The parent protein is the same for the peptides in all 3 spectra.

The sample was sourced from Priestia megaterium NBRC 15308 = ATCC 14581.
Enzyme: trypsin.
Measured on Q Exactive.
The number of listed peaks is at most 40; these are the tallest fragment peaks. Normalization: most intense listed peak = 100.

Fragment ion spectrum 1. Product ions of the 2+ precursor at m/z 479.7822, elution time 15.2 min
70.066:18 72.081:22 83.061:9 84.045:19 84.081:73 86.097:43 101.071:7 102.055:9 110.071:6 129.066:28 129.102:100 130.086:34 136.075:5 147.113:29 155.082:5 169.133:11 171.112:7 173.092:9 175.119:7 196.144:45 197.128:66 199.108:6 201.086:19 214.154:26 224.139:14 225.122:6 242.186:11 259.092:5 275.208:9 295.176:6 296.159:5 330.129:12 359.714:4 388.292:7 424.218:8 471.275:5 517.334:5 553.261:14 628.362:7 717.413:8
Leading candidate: QIAEELKK
Confidence in the match: 0.99
Peak annotations: immonium E-H2O 84.045, immonium K-NH3 84.081, immonium L/I 86.097, a1 101.071, immonium E 102.055, y1-H2O 129.102, y1-NH3 130.086, y1 147.113, a2 214.154, b2-H2O 224.139, b2-NH3 225.122, y2 275.208, b3-H2O 295.176, b3-NH3 296.159, int. AEE 330.129, y3 388.292, b4-H2O 424.218, y4 517.334, b5-H2O 553.261, y5-H2O 628.362, y6 717.413

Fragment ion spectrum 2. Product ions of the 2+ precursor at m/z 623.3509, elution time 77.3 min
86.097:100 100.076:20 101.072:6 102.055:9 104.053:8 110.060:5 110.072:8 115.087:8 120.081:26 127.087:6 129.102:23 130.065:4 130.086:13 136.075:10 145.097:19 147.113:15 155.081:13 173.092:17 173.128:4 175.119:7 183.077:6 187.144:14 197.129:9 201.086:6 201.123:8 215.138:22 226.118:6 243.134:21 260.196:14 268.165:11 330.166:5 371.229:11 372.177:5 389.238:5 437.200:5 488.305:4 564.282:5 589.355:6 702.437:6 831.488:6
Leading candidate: ATLEELTVELK
Confidence in the match: 0.99
Peak annotations: immonium L/I 86.097, immonium E 102.055, y1-H2O 129.102, y1-NH3 130.086, a2 145.097, y1 147.113, b2-H2O 155.081, b2 173.092, int. TV-CO 173.128, int. TL-CO 187.144, int. TL-H2O 197.129, int. TV 201.123, int. TL 215.138, int. LE 243.134, y2 260.196, b3-H2O 268.165, int. TVE 330.166, y3-H2O 371.229, int. LEE 372.177, y3 389.238, y4 488.305, y5 589.355, y6 702.437, y7 831.488

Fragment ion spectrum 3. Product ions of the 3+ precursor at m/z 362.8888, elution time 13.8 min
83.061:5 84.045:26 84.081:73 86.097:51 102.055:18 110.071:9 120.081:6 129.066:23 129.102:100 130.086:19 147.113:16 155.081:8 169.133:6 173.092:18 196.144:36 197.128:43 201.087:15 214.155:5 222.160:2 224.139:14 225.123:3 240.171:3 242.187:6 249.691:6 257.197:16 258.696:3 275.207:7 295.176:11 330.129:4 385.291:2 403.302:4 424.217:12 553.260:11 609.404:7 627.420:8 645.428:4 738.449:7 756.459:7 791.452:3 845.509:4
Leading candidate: QIAEELKKK
Confidence in the match: 0.99
Peak annotations: immonium E-H2O 84.045, immonium K-NH3 84.081, immonium L/I 86.097, immonium E 102.055, y1-H2O 129.102, y1-NH3 130.086, y1 147.113, a2 214.155, b2-H2O 224.139, b2-NH3 225.123, y2-H2O 257.197, y4 2+ 258.696, y2 275.207, b3-H2O 295.176, int. AEE 330.129, y3-H2O 385.291, y3 403.302, b4-H2O 424.217, b5-H2O 553.260, y5-H2O 627.420, y5 645.428, y6-H2O 756.459, y7 845.509

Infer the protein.
Large ribosomal subunit protein bL9 (rplI, A0A0B6AQZ8).

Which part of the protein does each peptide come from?
ATLEELTVELK (70-80), QIAEELKK (97-104), QIAEELKKK (97-105).

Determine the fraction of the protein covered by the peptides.
The peptides cover 20 of the 149 residues, i.e. 13%.